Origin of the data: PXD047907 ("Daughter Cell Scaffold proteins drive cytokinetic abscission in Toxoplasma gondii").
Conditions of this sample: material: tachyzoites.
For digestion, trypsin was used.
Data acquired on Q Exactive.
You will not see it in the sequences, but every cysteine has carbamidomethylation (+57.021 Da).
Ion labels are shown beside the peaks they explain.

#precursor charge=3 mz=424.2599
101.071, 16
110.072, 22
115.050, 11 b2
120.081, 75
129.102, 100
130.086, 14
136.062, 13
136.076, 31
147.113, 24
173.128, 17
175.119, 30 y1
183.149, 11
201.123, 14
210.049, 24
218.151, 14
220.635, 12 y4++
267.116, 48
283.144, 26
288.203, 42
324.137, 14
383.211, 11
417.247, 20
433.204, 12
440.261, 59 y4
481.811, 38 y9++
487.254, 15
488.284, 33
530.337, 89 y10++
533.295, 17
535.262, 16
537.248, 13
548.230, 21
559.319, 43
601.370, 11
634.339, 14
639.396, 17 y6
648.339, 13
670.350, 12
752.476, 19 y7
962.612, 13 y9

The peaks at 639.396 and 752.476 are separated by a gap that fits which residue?
The interval measures 113.080 and matches leucine or isoleucine (L/I), residue mass 113.084.

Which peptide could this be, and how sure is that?
GGPPPLLAKPAPR
Assignment confidence: 99%

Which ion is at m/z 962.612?
The ion y9 accounts for m/z 962.612: the last 9 residues (PLLAKPAPR), charge 1+.

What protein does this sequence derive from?
CRAL/TRIO domain-containing protein (TGGT1_203390, S7UVU5), residues 77 to 89.